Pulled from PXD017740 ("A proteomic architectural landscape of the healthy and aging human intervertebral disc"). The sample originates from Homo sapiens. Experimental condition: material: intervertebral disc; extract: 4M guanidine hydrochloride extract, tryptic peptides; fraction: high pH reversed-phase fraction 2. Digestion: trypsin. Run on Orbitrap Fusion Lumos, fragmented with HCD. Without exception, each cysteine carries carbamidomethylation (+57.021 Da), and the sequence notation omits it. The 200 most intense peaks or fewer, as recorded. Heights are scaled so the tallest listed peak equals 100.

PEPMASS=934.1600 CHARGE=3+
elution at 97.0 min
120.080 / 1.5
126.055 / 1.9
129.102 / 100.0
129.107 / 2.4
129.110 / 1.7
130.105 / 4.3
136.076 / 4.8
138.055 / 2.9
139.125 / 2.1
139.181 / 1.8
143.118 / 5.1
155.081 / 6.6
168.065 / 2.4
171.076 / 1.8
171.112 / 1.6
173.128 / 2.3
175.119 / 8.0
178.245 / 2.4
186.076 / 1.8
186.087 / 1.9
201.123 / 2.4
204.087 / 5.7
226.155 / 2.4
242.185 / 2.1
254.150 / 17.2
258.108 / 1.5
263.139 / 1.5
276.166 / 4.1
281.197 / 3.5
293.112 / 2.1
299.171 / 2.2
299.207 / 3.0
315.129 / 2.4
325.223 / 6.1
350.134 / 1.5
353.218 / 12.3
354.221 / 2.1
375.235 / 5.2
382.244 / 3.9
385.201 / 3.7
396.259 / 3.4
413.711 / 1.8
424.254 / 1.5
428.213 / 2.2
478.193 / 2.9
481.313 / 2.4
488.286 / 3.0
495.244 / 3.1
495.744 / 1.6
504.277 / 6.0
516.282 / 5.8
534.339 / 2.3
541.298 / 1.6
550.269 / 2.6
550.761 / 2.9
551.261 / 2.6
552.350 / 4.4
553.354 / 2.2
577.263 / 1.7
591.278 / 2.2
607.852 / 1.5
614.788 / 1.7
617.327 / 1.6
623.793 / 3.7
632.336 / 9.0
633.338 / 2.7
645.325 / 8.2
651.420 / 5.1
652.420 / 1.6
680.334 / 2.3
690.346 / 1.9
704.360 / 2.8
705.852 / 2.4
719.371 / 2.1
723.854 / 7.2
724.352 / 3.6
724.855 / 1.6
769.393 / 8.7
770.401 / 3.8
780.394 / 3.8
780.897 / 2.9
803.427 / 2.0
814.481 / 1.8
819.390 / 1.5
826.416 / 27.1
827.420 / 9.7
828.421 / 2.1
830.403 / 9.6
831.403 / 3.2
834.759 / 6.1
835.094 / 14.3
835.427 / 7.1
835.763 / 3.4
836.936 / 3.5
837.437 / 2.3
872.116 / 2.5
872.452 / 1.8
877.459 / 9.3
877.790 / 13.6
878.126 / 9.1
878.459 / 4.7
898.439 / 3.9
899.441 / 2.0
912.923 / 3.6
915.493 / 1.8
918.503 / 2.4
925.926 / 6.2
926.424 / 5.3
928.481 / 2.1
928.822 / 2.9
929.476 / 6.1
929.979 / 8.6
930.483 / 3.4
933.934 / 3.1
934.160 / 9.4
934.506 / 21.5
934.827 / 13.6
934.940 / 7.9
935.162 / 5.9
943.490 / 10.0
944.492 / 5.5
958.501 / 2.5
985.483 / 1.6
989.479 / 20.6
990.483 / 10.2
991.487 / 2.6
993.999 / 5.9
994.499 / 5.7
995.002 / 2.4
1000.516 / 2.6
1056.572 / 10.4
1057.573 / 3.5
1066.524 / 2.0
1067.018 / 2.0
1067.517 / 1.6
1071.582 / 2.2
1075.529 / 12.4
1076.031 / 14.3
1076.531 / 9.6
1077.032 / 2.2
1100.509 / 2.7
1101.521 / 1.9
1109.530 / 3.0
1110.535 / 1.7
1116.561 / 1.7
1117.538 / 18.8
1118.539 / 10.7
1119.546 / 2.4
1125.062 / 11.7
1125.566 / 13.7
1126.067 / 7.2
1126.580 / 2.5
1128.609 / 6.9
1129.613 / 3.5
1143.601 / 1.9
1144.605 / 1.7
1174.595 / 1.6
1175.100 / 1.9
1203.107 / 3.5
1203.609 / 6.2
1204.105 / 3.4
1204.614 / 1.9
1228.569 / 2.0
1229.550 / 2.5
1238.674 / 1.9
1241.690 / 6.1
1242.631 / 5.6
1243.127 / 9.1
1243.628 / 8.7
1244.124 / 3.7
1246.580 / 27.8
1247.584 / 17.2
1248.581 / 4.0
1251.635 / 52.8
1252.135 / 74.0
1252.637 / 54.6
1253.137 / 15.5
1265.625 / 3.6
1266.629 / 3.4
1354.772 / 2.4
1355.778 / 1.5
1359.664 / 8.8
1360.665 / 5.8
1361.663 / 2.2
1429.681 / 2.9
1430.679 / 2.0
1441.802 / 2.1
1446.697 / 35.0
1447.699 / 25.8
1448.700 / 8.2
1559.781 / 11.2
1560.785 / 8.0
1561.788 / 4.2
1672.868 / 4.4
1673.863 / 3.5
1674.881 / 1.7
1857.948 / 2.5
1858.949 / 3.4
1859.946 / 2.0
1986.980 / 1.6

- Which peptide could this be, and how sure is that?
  {"GLKPGVVYEGQLISIQ[Deamidated]QYGHQEVTR": "98%"}

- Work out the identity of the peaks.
  136.076 -> imm Y, 143.118 -> a(2), 155.081 -> internal PG, 171.112 -> b(2), 173.128 -> internal IS-CO, 175.119 -> y(1), 186.087 -> internal GQ, 201.123 -> internal IS, 226.155 -> internal KP, 242.185 -> internal LK, 254.150 -> internal PGV, 258.108 -> internal Q[Deamidated]Q, 263.139 -> internal VY, 276.166 -> y(2), 281.197 -> b(3)-H2O, 293.112 -> internal YE, 299.171 -> internal GQL, 299.207 -> b(3), 315.129 -> internal EGQ, 350.134 -> internal YEG, 353.218 -> internal PGVV, 354.221 -> internal PGVV isotope, 375.235 -> y(3), 382.244 -> internal KPGV, 385.201 -> y(6)^2, 396.259 -> b(4), 413.711 -> y(7)^2, 428.213 -> internal EGQL, 478.193 -> internal YEGQ, 495.244 -> y(8)^2, 495.744 -> y(8)^2 isotope, 504.277 -> y(4), 516.282 -> internal PGVVY, 534.339 -> b(6)-H2O, 550.269 -> y(9)-H2O^2, 550.761 -> y(9)-NH3^2, 551.261 -> y(9)-NH3^2 isotope, 552.350 -> b(6), 553.354 -> b(6) isotope, 614.788 -> y(10)-H2O^2, 623.793 -> y(10)^2, 632.336 -> y(5), 633.338 -> y(5) isotope, 645.325 -> internal PGVVYE, 651.420 -> b(7), 652.420 -> b(7) isotope, 680.334 -> y(11)^2, 723.854 -> y(12)^2, 724.352 -> y(12)^2 isotope, 724.855 -> y(12)^2 2nd isotope, 769.393 -> y(6), 770.401 -> y(6) isotope, 780.394 -> y(13)^2, 780.897 -> y(13)^2 isotope, 814.481 -> b(8), 826.416 -> y(7), 827.420 -> y(7) isotope, 828.421 -> y(7) 2nd isotope, 834.759 -> y(22)^3, 835.094 -> y(22)^3 isotope, 835.427 -> y(22)^3 2nd isotope, 835.763 -> y(22)^3 3rd isotope, 836.936 -> y(14)^2, 837.437 -> y(14)^2 isotope, 877.459 -> y(23)^3, 877.790 -> y(23)^3 isotope, 878.126 -> y(23)^3 2nd isotope, 878.459 -> y(23)^3 3rd isotope, 928.481 -> precursor-NH3^3, 928.822 -> precursor-NH3^3 isotope, 929.476 -> y(16)^2, 929.979 -> y(16)^2 isotope, 930.483 -> y(16)^2 2nd isotope, 934.160 -> precursor^3, 985.483 -> y(17)-NH3^2, 989.479 -> y(8), 990.483 -> y(8) isotope, 991.487 -> y(8) 2nd isotope, 993.999 -> y(17)^2, 994.499 -> y(17)^2 isotope, 995.002 -> y(17)^2 2nd isotope, 1066.524 -> y(18)-H2O^2, 1067.018 -> y(18)-H2O^2 isotope, 1067.517 -> y(18)-H2O^2 2nd isotope, 1075.529 -> y(18)^2, 1076.031 -> y(18)^2 isotope, 1076.531 -> y(18)^2 2nd isotope, 1077.032 -> y(18)^2 3rd isotope, 1100.509 -> y(9)-NH3, 1101.521 -> y(9)-NH3 isotope, 1117.538 -> y(9), 1118.539 -> y(9) isotope, 1119.546 -> y(9) 2nd isotope, 1125.062 -> y(19)^2, 1125.566 -> y(19)^2 isotope, 1126.067 -> y(19)^2 2nd isotope, 1128.609 -> b(11), 1129.613 -> b(11) isotope, 1174.595 -> y(20)^2, 1175.100 -> y(20)^2 isotope, 1203.107 -> y(21)^2, 1203.609 -> y(21)^2 isotope, 1204.105 -> y(21)^2 2nd isotope, 1204.614 -> y(21)^2 3rd isotope, 1228.569 -> y(10)-H2O, 1229.550 -> y(10)-NH3, 1241.690 -> b(12), 1242.631 -> y(22)-H2O^2, 1243.127 -> y(22)-H2O^2 isotope, 1243.628 -> y(22)-H2O^2 2nd isotope, 1244.124 -> y(22)-H2O^2 3rd isotope, 1246.580 -> y(10), 1247.584 -> y(10) isotope, 1248.581 -> y(10) 2nd isotope, 1251.635 -> y(22)^2, 1252.135 -> y(22)^2 isotope, 1252.637 -> y(22)^2 2nd isotope, 1253.137 -> y(22)^2 3rd isotope, 1354.772 -> b(13), 1355.778 -> b(13) isotope, 1359.664 -> y(11), 1360.665 -> y(11) isotope, 1361.663 -> y(11) 2nd isotope, 1429.681 -> y(12)-NH3, 1430.679 -> y(12)-NH3 isotope, 1441.802 -> b(14), 1446.697 -> y(12), 1447.699 -> y(12) isotope, 1448.700 -> y(12) 2nd isotope, 1559.781 -> y(13), 1560.785 -> y(13) isotope, 1561.788 -> y(13) 2nd isotope, 1672.868 -> y(14), 1673.863 -> y(14) isotope, 1857.948 -> y(16), 1858.949 -> y(16) isotope, 1859.946 -> y(16) 2nd isotope, 1986.980 -> y(17)